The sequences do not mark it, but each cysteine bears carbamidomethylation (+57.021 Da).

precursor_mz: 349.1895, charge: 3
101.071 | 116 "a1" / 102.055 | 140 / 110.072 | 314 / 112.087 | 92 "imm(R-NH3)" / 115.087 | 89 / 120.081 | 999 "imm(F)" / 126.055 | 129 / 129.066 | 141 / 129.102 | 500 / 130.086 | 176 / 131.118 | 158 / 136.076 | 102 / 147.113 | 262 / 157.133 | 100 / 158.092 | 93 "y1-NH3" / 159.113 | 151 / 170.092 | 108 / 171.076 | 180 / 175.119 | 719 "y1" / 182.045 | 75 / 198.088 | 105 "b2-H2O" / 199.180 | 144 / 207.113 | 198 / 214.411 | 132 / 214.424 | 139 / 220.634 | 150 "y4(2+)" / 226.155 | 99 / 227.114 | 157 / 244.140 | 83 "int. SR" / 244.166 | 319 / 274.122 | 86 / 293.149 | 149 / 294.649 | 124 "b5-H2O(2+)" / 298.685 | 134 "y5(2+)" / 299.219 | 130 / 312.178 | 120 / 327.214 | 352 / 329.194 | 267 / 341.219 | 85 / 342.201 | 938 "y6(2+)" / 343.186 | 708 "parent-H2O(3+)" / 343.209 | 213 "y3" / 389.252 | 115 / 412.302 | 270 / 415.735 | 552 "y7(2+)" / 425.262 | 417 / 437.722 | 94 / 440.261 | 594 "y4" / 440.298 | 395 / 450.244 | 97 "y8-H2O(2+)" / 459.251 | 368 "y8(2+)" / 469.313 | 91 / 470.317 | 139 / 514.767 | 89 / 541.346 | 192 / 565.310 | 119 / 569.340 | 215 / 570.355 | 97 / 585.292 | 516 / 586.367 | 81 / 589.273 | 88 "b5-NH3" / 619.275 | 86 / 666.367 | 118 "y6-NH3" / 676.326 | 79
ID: QSFSRPPAR
ID confidence: firm
PTMs: none; Molecular formula: C45H72N16O13; Calculated mass: 1044.5465 Da; Error: +0.2 ppm; Share of listed intensity explained: 44%; Bond coverage: 7 of 8; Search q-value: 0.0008; Precursor neutral mass: 1044.547 Da; Stretches of unproven order: P7-A8

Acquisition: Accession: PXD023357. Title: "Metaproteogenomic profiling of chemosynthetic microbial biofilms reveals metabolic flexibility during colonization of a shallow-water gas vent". The sample: organism: microbial mat metagenome (Epsilon- and Gammaproteobacteria); material: filamentous microbial biofilm; setting: shallow-water marine gas vent, about 3 m depth; extract: total protein, Laemmli buffer and urea, in-gel trypsin digest; method: label-free nanoLC-MS/MS, C18, Q Exactive HF, data-dependent acquisition. The protease used was trypsin.